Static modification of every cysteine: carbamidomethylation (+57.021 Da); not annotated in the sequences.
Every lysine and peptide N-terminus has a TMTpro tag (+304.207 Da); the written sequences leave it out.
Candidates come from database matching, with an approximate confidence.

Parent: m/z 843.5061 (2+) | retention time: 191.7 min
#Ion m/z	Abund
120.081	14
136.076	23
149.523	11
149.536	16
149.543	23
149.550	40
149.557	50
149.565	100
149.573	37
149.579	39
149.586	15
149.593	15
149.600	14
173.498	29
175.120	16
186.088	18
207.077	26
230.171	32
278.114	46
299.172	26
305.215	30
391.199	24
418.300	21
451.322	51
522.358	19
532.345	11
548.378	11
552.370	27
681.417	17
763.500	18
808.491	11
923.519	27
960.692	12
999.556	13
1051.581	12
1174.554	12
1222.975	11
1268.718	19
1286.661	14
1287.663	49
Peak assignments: 451.32 -> y1 +K, 522.36 -> y2 +A, 763.50 -> y4 +QI, 1268.72 -> y8, 418.30 -> b1 +L, 532.35 -> b2 +N, 808.49 -> b4 +YL, 923.52 -> b5 +D, 1051.58 -> b6 +Q, 391.20 -> int(NYL), 136.08 -> imm(Y), 305.22 -> cleaved tag
Putative peptide: LNYLDQIAK [near certain]
Elemental formula: C65[13C]14H130N14[15N]4O21
Theoretical neutral mass: 1685.0009 Da
Precursor mass error: -1.9 ppm
Backbone bonds with an ion: 7 of 8
Order taken from the database: Y3-L4

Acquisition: Organism of origin: Mus musculus. The proteins underwent trypsin digestion. The fragmentation method was HCD, and the measurements were made on Orbitrap Fusion.